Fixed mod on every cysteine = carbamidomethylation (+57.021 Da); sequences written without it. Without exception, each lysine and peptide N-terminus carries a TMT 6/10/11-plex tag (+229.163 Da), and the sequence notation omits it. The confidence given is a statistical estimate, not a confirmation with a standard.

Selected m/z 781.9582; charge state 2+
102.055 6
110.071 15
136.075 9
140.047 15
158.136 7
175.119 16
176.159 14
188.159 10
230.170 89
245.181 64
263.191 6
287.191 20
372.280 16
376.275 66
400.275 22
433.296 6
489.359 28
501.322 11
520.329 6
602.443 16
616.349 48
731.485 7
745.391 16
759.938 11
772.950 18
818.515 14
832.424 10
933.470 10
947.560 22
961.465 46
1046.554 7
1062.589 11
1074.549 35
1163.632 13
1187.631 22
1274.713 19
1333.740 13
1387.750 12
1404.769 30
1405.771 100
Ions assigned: E immonium (102.055), cleaved tag (230.170), b1 (287.191), a2 (372.280), y1 (376.275), b2 (400.275), y2 (489.359), b3 (501.322), y3 (602.443), b4 (616.349), y4 (731.485), b5 (745.391), p-18(2+) (772.950), y5 (818.515), b6 (832.424), a7 (933.470), y6 (947.560), b7 (961.465), a8 (1046.554), y7 (1062.589), b8 (1074.549), y8 (1163.632), b9 (1187.631)
Interpretation: GLTDESEIIK (confidence 0.99)
Modified residues: only the fixed ones | Monoisotopic mass: 1561.8969 Da | Bond coverage: 9 of 9 | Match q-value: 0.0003 | Protein match: Protein HID1 (NEMVEDRAFT_v1g198576, A7RKV1) | Protein's organism: Nematostella vectensis | Stretches of unproven order: none

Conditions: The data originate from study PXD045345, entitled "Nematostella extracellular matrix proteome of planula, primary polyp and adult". The analysed material came from Nematostella vectensis. Sample details: material: decellularized mesoglea (extracellular matrix). For digestion, trypsin was used. The data come from Q Exactive.